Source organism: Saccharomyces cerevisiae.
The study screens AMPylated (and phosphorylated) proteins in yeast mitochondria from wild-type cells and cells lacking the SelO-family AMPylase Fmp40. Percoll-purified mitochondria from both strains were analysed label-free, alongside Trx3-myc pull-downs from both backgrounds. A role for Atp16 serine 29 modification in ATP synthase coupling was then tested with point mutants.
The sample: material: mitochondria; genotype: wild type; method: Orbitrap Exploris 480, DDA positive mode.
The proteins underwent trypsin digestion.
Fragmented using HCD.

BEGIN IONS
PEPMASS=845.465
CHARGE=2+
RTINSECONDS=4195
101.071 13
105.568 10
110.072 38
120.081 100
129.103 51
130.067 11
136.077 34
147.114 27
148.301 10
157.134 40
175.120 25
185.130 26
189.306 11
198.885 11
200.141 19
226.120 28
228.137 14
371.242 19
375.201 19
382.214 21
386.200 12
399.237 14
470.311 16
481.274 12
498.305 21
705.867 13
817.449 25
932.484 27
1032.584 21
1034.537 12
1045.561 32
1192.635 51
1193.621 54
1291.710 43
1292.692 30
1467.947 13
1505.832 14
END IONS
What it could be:
- KGNVVFLDTILDEAR (firm)
Modifications: none; Chemical formula: C75H124N20O24; Theoretical neutral mass: 1688.9097 Da; Bonds covered: 7 of 14; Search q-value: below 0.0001; Taxon: Saccharomyces cerevisiae
Interpreted peaks: 175.120 [y1]; 375.201 [y3]; 817.449 [y7]; 932.484 [y8]; 1045.561 [y9]; 1192.635 [y10]; 1291.710 [y11]; 399.237 [b4]; 498.305 [b5]; 382.214 [b4-NH3]; 481.274 [b5-NH3]; 371.242 [a4]; 470.311 [a5]; 120.081 [Imm-F]